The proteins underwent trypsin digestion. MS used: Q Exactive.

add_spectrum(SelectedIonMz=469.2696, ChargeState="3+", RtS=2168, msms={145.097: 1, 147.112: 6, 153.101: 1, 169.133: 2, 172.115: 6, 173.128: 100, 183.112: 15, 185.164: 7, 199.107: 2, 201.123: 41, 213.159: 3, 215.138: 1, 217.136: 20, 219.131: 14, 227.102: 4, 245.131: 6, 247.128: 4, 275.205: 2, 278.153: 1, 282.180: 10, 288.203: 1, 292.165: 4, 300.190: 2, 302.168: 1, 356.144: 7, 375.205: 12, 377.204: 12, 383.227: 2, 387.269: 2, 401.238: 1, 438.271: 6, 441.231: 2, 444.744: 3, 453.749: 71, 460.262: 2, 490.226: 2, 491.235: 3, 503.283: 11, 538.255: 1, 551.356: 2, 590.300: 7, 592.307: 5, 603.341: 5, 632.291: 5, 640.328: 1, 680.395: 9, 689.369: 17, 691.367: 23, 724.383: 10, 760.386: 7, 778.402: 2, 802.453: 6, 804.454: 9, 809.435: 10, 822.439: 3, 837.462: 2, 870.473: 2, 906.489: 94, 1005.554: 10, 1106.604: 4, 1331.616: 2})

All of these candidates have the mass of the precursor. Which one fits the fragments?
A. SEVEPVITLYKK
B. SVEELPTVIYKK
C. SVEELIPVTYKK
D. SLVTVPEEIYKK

D - SLVTVPEEIYKK.

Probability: 99%
Ion assignments: 147.112 is y1 +K, 275.205 is y2 +K, 438.271 is y3 +Y, 551.356 is y4 +I, 680.395 is y5 +E, 809.435 is y6 +E, 906.489 is y7 +P, 453.749 is y7^2, 1005.554 is y8 +V, 503.283 is y8^2, 1106.604 is y9 +T, 603.341 is y10^2 +V, 201.123 is b2 +SL, 300.190 is b3 +V, 401.238 is b4 +T, 444.744 is y7-H2O^2, 183.112 is b2-H2O, 282.180 is b3-H2O, 383.227 is b4-H2O, 173.128 is a2, 185.164 is internal-LV-CO, 199.107 is internal-PE-CO, 213.159 is internal-LV, 227.102 is internal-PE, 292.165 is internal-YK, 356.144 is internal-PEE, 632.291 is internal-PEEIY, 760.386 is internal-PEEIYK